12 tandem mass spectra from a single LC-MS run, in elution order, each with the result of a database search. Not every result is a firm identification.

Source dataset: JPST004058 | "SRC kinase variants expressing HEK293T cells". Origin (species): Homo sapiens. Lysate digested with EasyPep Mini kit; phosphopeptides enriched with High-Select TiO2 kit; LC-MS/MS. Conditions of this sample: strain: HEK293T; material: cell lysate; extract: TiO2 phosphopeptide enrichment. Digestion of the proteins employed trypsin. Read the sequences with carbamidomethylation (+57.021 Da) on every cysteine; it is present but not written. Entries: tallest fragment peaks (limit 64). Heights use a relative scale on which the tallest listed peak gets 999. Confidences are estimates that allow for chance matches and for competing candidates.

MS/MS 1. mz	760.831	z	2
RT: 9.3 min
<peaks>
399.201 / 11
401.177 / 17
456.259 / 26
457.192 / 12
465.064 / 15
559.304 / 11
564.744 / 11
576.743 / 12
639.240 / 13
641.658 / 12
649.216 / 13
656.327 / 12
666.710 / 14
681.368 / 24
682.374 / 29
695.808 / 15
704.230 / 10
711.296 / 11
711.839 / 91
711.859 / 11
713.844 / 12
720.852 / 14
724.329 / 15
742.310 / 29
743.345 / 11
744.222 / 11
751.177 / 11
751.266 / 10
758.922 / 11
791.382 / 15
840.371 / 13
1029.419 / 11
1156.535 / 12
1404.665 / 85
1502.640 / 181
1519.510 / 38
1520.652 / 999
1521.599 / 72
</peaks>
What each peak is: 401.18 b3, 456.26 y4, 681.37 y6, 711.84 precursor-H3PO4^2, 742.31 b7-H3PO4, 1520.65 precursor
Matches:
- ERDGQSS[+79.9663]PQPSPR - 70%
- ERDGQS[+79.9663]SPQPSPR - 20%
The fragments leave the site open.
Source protein: F-actin-uncapping protein LRRC16A (CARMIL1, Q5VZK9); Precursor neutral mass: 1519.647 Da

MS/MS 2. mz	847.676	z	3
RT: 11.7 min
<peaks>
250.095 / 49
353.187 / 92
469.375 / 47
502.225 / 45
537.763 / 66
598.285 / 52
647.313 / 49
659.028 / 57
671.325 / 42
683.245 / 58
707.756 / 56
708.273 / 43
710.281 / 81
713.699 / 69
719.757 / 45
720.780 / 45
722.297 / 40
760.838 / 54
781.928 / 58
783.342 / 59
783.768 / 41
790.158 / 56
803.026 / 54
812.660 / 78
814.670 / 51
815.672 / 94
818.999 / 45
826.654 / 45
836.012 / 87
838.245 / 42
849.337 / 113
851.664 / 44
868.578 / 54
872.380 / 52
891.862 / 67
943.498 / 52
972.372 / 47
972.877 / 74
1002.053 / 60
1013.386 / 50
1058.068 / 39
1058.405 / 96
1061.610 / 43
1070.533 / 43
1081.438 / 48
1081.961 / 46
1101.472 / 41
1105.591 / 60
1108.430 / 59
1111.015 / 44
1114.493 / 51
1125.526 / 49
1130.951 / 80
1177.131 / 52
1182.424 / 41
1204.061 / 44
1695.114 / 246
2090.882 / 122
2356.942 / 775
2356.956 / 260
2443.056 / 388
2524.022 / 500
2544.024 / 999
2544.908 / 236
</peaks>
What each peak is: 353.19 b4, 502.23 y4-NH3, 598.29 b7, 972.37 y18^2, 972.88 y18^2 13C, 1081.44 y22-H3PO4^2, 2090.88 y21-H3PO4, 2356.94 y23
Matches:
- SPPASSAASADQHSQSGS[+79.9663]SSDNTER - 15%
- SPPASSAASADQHSQSGSS[+79.9663]SDNTER - 15%
- SPPASSAASADQHSQSGSSS[+79.9663]DNTER - 15%
- SPPASSAASADQHSQS[+79.9663]GSSSDNTER - 10%
The fragments leave the site open.
Precursor neutral mass: 2540.006 Da

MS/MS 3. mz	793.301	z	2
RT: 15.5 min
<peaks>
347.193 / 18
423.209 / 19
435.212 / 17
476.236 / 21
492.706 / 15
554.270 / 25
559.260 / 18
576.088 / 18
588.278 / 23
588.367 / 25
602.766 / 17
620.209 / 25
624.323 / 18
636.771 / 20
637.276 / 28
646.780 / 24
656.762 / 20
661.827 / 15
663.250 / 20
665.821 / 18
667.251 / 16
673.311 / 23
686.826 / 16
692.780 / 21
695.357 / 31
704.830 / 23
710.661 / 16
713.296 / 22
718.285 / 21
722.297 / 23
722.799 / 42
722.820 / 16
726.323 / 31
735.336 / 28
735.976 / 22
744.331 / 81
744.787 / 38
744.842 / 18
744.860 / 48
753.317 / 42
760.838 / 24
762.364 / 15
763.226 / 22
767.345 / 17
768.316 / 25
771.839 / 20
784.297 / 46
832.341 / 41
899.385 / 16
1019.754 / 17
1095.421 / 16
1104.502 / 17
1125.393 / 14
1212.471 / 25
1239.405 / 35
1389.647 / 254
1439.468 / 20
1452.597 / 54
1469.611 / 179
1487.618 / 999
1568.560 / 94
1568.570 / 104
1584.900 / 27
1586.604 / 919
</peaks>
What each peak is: 347.19 y3, 476.24 y4, 620.21 b9^2, 636.77 y10-H3PO4^2, 637.28 y10-H3PO4^2 13C, 667.25 b5, 784.30 precursor-H2O^2, 1212.47 b10-H3PO4, 1239.41 b9, 1439.47 b11
Matches:
- NTS[+79.9663]RQES[+79.9663]FEAEK - 75%
- NT[+79.9663]SRQES[+79.9663]FEAEK - 15%
The fragments leave the site open.
Source protein: Zinc finger protein 592 (ZNF592, Q92610); Precursor neutral mass: 1584.587 Da

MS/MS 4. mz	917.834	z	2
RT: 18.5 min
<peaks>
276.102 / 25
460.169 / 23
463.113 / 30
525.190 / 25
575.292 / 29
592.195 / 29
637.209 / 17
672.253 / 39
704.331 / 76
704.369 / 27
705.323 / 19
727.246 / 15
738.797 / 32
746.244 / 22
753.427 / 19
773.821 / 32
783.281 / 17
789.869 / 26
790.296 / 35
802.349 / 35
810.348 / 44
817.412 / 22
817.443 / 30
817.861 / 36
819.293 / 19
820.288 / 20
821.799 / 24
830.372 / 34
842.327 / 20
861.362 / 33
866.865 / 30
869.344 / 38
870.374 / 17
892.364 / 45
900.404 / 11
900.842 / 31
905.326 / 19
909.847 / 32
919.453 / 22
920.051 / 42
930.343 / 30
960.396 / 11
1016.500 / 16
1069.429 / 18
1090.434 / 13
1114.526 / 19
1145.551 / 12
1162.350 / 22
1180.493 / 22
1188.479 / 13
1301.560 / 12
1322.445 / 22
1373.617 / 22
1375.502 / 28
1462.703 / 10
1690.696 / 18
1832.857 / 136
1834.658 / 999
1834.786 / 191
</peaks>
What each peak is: 790.30 y6, 905.33 y7, 930.34 b7, 1834.66 precursor
Matches:
- MSY[+79.9663]EPNKDPYGS[+79.9663]MR - 30%
- MSY[+79.9663]EPNKDPY[+79.9663]GSMR - 15%
- MS[+79.9663]YEPNKDPYGS[+79.9663]MR - 10%
The fragments leave the site open.
Precursor neutral mass: 1833.653 Da

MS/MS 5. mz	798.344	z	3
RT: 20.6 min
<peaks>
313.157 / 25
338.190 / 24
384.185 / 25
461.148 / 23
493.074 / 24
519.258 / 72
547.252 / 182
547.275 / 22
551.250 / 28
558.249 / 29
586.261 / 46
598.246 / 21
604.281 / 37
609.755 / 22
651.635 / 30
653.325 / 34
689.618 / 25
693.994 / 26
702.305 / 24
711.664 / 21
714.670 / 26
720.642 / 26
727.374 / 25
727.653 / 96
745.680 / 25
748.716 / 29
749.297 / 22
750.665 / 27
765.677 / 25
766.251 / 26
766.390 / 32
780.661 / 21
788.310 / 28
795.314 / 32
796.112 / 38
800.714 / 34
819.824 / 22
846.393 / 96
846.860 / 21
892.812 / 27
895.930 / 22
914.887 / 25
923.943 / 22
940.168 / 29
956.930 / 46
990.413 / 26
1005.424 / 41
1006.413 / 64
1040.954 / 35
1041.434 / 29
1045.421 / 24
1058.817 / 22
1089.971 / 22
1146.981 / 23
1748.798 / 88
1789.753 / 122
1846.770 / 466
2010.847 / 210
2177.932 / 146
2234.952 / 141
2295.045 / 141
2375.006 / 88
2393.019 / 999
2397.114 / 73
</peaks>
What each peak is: 384.19 b5, 519.26 a6, 547.25 b6, 586.26 b7-H2O, 604.28 b7, 653.33 y12-H3PO4^2, 702.31 y12^2, 765.68 precursor-H3PO4^3, 846.39 y16-H3PO4^2, 846.86 y15^2, 914.89 y17-H2O^2, 990.41 b11, 1005.42 y18^2, 1040.95 y19^2, 1045.42 y8, 1748.80 y17-H3PO4, 1789.75 y16, 1846.77 y17, 2177.93 y20, 2234.95 y21, 2393.02 precursor
Matches:
- TGGPAYGPSSDVSTASETES[+79.9663]EKR - 40%
- TGGPAYGPSSDVSTAS[+79.9663]ETESEKR - 25%
- TGGPAYGPSSDVSTASET[+79.9663]ESEKR - 25%
The fragments leave the site open.
Source protein: RNA-binding protein FXR2 (FXR2, P51116); Precursor neutral mass: 2392.010 Da

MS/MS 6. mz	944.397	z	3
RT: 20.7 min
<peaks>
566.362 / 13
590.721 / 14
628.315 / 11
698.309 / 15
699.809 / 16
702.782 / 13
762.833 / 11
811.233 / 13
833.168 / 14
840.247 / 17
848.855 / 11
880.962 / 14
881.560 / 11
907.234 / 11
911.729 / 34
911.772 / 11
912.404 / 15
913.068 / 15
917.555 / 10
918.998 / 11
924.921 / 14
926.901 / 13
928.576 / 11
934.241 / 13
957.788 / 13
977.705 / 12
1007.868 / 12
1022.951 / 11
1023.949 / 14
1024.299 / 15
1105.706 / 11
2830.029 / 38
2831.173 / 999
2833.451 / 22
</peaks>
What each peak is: 628.32 b5, 698.31 b12^2, 911.73 precursor-H3PO4^3, 2831.17 precursor
Matches:
- RREEGPPPPS[+79.9663]PDGASSDAEPEPPS[+79.9663]GR - 35%
- RREEGPPPPS[+79.9663]PDGASS[+79.9663]DAEPEPPSGR - 10%
- RREEGPPPPS[+79.9663]PDGAS[+79.9663]SDAEPEPPSGR - 10%
The fragments leave the site open.
Precursor neutral mass: 2830.169 Da

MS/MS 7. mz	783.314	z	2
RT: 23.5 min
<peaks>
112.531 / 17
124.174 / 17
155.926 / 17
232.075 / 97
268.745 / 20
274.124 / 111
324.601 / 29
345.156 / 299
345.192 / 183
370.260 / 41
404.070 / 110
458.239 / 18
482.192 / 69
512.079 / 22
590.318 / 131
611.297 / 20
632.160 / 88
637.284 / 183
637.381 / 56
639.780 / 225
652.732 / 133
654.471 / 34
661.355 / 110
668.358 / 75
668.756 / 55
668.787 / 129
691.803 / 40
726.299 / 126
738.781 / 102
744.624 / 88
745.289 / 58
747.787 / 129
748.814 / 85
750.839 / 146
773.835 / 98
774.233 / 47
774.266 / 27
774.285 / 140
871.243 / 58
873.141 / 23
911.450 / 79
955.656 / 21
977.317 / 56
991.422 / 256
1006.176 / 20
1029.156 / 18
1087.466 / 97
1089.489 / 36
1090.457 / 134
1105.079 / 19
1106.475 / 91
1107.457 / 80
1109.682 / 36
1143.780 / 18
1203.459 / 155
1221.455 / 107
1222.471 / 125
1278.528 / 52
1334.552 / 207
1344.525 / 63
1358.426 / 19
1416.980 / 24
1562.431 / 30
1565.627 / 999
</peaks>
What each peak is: 232.08 b2, 345.16 b3, 590.32 y6, 661.36 y7, 738.78 y13-H2O^2, 747.79 y13^2, 991.42 y9, 1203.46 y11-H2O, 1221.46 y11, 1334.55 y12, 1565.63 precursor
Matches:
- ACLDDSY[+79.9663]ASGEGLK - 90%
Modified residues: phosphorylation on Y7; Chemical formula: C61H97N16O28PS; Backbone bonds with an ion: 6 of 13; Source protein: IQ motif and SEC7 domain-containing protein 1 (IQSEC1, Q6DN90); Precursor neutral mass: 1564.613 Da; Order taken from the database: S6-Y7, S9-K14

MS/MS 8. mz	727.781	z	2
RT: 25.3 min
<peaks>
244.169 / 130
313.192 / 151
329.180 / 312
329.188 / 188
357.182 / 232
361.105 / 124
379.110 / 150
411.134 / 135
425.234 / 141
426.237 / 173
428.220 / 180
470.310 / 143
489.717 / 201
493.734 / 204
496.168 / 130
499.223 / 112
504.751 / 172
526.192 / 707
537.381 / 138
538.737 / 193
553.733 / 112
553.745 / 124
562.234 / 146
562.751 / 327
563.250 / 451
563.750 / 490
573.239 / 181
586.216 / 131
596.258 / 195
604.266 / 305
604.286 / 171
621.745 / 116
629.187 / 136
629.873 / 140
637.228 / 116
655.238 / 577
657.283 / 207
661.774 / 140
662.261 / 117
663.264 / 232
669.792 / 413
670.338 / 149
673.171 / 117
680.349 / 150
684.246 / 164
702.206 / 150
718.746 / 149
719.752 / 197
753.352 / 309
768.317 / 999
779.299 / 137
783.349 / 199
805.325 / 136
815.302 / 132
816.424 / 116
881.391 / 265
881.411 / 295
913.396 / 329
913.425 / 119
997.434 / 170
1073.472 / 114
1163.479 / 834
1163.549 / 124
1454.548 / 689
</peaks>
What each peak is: 244.17 y2, 313.19 y3-H3PO4, 361.11 b3-H2O, 379.11 b3, 538.74 y8^2, 573.24 y9-H2O^2, 662.26 y10^2, 702.21 b5, 753.35 y6, 815.30 b6, 913.40 y7, 1163.48 y9, 1454.55 precursor
Matches:
- MCSYCLQTS[+79.9663]PK - 90%
- MCSYCLQT[+79.9663]SPK - 10%
The fragments leave the site open.
Modified residues: phosphorylation on S9; Chemical formula: C56H92N15O22PS3; Backbone bonds with an ion: 7 of 10; Source protein: Zinc finger MYM-type protein 4 (ZMYM4, Q5VZL5); Precursor neutral mass: 1453.547 Da; Order taken from the database: Q7-S9, P10-K11

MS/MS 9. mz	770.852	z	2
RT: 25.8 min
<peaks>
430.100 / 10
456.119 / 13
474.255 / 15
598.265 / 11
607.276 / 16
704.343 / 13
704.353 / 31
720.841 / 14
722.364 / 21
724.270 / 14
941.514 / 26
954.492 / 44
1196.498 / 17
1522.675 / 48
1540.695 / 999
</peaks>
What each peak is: 456.12 b3-H2O, 474.26 y4, 704.34 y6, 724.27 b5, 954.49 y8, 1196.50 b9, 1540.70 precursor
Matches:
- Y[+79.9663]ETIHLTEEPTK - 85%
Modified residues: phosphorylation on Y1; Chemical formula: C65H102N15O26P; Backbone bonds with an ion: 5 of 11; Source protein: Activity-dependent neuroprotector homeobox protein (ADNP, Q9H2P0); Precursor neutral mass: 1539.689 Da; Order taken from the database: Y1-I4, T7-E8, P10-K12

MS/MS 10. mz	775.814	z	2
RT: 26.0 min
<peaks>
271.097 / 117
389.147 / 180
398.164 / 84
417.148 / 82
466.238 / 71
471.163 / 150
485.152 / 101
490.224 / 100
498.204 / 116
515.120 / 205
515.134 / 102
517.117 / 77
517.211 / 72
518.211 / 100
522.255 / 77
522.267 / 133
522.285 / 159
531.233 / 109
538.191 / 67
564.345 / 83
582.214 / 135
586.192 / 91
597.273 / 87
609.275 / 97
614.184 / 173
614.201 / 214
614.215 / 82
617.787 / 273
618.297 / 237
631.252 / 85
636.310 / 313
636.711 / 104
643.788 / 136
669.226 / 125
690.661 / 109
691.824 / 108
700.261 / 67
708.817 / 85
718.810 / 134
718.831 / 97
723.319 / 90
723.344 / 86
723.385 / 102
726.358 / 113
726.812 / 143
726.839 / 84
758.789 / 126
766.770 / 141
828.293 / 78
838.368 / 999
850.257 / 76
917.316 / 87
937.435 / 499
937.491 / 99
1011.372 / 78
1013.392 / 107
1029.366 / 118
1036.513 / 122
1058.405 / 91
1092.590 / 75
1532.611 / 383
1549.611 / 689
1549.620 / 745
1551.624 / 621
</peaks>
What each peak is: 417.15 b4-H3PO4, 515.12 b4, 522.27 y4, 586.19 a5, 614.18 b5, 617.79 y11-H3PO4^2, 618.30 y5-H2O, 636.31 y5, 723.34 y6, 828.29 b7, 838.37 y7, 937.44 y8, 1029.37 b9, 1036.51 y9
Matches:
- MSS[+79.9663]EVVDSNPYSR - 80%
- MS[+79.9663]SEVVDSNPYSR - 15%
The fragments leave the site open.
Source protein: Ubiquitin-like modifier-activating enzyme 5 (UBA5, Q9GZZ9); Precursor neutral mass: 1549.613 Da

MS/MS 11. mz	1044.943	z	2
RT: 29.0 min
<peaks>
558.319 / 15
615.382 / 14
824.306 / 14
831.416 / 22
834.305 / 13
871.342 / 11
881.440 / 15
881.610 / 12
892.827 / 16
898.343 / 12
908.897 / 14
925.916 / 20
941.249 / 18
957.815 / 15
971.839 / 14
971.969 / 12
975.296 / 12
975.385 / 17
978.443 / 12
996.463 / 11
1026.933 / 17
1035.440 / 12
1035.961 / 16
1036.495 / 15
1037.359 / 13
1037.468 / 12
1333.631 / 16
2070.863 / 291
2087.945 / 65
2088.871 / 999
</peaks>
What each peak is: 558.32 y5, 881.44 y8, 2088.87 precursor
Matches:
- EEY[+79.9663]QQTWYHEGPNSLK - 20%
- EEYQQTWY[+79.9663]HEGPNSLK - 20%
- EEYQQT[+79.9663]WYHEGPNSLK - 20%
The fragments leave the site open.
Precursor neutral mass: 2087.871 Da

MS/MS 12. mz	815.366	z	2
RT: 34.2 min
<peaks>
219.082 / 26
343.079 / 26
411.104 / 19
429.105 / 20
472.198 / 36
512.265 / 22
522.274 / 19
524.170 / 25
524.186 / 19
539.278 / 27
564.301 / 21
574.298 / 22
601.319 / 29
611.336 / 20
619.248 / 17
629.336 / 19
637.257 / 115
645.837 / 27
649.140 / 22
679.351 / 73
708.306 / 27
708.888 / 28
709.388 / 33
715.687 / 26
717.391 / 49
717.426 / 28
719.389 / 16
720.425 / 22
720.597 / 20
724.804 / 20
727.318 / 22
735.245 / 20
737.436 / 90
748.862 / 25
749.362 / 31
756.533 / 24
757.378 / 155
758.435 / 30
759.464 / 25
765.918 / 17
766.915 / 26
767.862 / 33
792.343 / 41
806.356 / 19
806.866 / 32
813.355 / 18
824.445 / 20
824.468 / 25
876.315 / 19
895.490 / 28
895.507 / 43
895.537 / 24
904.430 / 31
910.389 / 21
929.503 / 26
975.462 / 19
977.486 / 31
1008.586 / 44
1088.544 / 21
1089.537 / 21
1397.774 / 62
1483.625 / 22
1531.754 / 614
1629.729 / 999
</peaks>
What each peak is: 524.17 b5-H3PO4, 637.26 b6-H3PO4, 679.35 y13-H3PO4^2, 708.31 b7-H3PO4, 735.25 b6, 737.44 y7, 806.36 precursor-H2O^2, 806.87 precursor-NH3^2, 824.47 y8, 895.51 y9, 1008.59 y10, 1483.63 b14
Matches:
- SSS[+79.9663]S[+79.9663]LLASPGHISVK - 25%
- S[+79.9663]SSS[+79.9663]LLASPGHISVK - 20%
- S[+79.9663]SS[+79.9663]SLLASPGHISVK - 15%
- S[+79.9663]S[+79.9663]SSLLASPGHISVK - 15%
The fragments leave the site open.
Precursor neutral mass: 1628.717 Da